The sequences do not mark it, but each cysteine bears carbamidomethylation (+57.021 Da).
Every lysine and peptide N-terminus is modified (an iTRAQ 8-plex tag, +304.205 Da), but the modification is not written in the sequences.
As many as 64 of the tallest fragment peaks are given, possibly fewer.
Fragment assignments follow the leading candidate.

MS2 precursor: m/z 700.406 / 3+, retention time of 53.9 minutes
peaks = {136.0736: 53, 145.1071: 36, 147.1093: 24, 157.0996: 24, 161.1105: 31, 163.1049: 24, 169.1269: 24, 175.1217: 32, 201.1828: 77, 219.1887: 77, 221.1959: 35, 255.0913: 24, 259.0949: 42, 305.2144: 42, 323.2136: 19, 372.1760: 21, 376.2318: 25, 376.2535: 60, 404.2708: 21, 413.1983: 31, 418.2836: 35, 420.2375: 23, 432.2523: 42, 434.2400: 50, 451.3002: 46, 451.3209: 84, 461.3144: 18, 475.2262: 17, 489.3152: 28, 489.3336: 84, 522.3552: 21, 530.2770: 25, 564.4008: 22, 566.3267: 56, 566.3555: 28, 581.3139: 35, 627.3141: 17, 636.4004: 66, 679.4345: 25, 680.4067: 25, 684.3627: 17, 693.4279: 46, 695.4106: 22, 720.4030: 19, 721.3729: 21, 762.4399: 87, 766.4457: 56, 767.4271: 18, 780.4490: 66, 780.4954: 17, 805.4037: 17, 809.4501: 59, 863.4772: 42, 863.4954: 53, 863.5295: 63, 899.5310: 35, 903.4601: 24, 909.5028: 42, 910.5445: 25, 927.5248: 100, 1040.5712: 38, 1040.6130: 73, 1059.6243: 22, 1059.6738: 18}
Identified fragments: 451.3209 y1, 566.3555 y2, 679.4345 y3, 863.5295 y5, 432.2523 y5^2+, 1059.6243 y7, 376.2535 b1, 489.3336 b2, 636.4004 b3, 693.4279 b4, 780.4490 b5, 927.5248 b6, 1040.6130 b7, 695.4106 y10-NH3^2+, 762.4399 b5-H2O, 909.5028 b6-H2O, 899.5310 a6, 305.2144 whole tag
Peptide call: ALFGSFLPVPSLDK - near certain, 99%
Mods: only the fixed ones; Calculated monoisotopic mass: 2098.2288 Da; Explained intensity: 40%; Bonds covered: 11 of 13; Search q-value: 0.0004; Neutral mass: 2098.196 Da; Stretches of unproven order: P8-V9, P10-S11

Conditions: The sample derives from Arachis hypogaea. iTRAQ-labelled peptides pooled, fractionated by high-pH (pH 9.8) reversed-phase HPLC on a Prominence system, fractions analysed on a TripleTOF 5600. The sample: run type: fraction series; material: shell; extract: high-pH reversed-phase peptide fraction; itraq channels: mixed treatment conditions. The enzyme used for digestion was trypsin. Data were collected on TripleTOF 5600.